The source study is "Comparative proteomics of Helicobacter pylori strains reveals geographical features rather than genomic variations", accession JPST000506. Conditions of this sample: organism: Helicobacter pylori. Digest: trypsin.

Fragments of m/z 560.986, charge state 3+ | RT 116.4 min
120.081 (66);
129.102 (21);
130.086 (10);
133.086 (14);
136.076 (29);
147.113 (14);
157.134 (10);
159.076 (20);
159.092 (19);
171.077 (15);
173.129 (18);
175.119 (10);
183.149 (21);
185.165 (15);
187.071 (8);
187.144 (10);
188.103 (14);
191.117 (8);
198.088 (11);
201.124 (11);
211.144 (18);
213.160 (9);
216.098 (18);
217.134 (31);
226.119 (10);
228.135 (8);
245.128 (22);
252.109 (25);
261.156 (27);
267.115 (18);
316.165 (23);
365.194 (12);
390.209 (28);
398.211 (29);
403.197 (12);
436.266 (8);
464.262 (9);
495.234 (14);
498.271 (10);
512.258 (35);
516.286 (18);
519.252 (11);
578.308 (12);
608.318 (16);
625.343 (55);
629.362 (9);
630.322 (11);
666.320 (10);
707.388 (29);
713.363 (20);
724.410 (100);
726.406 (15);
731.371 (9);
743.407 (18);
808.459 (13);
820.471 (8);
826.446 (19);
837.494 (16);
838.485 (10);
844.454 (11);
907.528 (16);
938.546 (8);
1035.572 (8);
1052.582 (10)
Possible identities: {"LPFASLNTIVLNHNK": "very strong, 99%"}
Calculated monoisotopic mass: 1679.9359 Da
Share of listed intensity explained: 74%
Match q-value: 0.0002
Matched peaks: 147.113: y1+, 261.156: y2+, 398.211: y3+, 512.258: y4+, 625.343: y5+, 724.410: y6+, 837.494: y7+, 938.546: y8+, 1052.582: y9+, 211.144: b2+, 516.286: b5+, 629.362: b6+, 743.407: b7+, 844.454: b8+, 129.102: y1-H2O+, 130.086: y1-NH3+, 495.234: y4-NH3+, 608.318: y5-NH3+, 707.388: y6-NH3+, 820.471: y7-NH3+, 498.271: b5-H2O+, 826.446: b8-H2O+, 183.149: a2+, 159.076: int. AS, 173.129: int. SL-CO, 185.165: int. IV-CO, 188.103: int. NT-CO, 198.088: int. NT-H2O, 201.124: int. SL, 213.160: int. IV, 216.098: int. NT, 217.134: int. PF-CO, 228.135: int. LN, 245.128: int. PF, 252.109: int. NH, 316.165: int. PFA, 365.194: int. LNH, 403.197: int. PFAS, 464.262: int. VLNH, 630.322: int. PFASLN, 120.081: imm F, 838.485: y7+ iso1